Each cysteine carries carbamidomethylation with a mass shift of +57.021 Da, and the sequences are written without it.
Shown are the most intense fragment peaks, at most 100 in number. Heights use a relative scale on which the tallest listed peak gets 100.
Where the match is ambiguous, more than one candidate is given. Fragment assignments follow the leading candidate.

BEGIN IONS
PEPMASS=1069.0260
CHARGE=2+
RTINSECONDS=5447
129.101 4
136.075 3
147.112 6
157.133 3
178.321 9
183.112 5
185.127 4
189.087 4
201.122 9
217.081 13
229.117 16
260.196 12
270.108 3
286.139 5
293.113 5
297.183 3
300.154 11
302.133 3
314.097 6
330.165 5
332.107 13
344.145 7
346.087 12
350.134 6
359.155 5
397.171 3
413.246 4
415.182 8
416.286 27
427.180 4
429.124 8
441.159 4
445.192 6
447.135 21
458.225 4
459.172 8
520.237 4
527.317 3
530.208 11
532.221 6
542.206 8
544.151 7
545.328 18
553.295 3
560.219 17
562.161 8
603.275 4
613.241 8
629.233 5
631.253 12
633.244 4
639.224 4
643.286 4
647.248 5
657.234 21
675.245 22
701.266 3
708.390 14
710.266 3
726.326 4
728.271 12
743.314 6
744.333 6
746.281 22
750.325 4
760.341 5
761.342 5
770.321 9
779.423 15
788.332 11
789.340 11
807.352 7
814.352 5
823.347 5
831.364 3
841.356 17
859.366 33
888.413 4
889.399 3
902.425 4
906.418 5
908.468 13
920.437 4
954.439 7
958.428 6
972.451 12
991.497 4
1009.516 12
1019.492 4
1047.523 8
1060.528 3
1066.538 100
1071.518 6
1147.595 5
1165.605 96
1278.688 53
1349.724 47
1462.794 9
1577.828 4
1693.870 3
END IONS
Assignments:
* 147.112 = y_1 +K
* 260.196 = y_2 +I
* 416.286 = y_4 +GV
* 545.328 = y_5 +E
* 708.390 = y_6 +Y
* 779.423 = y_7 +A
* 908.468 = y_8 +E
* 1009.516 = y_9 +T
* 1066.538 = y_10 +G
* 1165.605 = y_11 +V
* 1278.688 = y_12 +I
* 1349.724 = y_13 +A
* 1577.828 = y_15 +DL
* 229.117 = b_2 +LD
* 330.165 = b_3 +T
* 445.192 = b_4 +D
* 560.219 = b_5 +D
* 675.245 = b_6 +D
* 788.332 = b_7 +L
* 859.366 = b_8 +A
* 972.451 = b_9 +I
* 1071.518 = b_10 +V
* 129.101 = y_1-H2O
* 527.317 = y_5-H2O
* 991.497 = y_9-H2O
* 1147.595 = y_11-H2O
* 427.180 = b_4-H2O
* 542.206 = b_5-H2O
* 657.234 = b_6-H2O
* 770.321 = b_7-H2O
* 841.356 = b_8-H2O
* 954.439 = b_9-H2O
* 201.122 = a_2
* 532.221 = a_5
* 647.248 = a_6
* 157.133 = internal-LA-CO
* 185.127 = internal-LA
* 189.087 = internal-DT-CO
* 217.081 = internal-DT
* 286.139 = internal-EGV
* 293.113 = internal-YE
* 300.154 = internal-DLA
* 302.133 = internal-TEA
* 314.097 = internal-DTD-H2O
* 332.107 = internal-DTD
* 344.145 = internal-DDL
* 346.087 = internal-DDD
* 350.134 = internal-YEG
* 359.155 = internal-GTEA
* 415.182 = internal-DDLA
* 447.135 = internal-DTDD
* 459.172 = internal-DDDL
* 136.075 = imm(Y)
* 789.340 = b_7 isotope
Best match: LDTDDDLAIVGTEAYEGVIK
Assignment confidence: very strong
Mods: none
Calculated monoisotopic mass: 2136.0474 Da
Precursor error: -4.7 ppm
Intensity explained: 75%
Backbone bonds with an ion: 17 of 19
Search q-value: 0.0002

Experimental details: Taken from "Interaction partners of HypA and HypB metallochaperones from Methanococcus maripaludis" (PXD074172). The material is from Methanococcus maripaludis. Experimental condition: material: Strep-Tactin affinity-purified protein complexes. Proteolytic enzyme: trypsin. MS instrument: Orbitrap Fusion Lumos.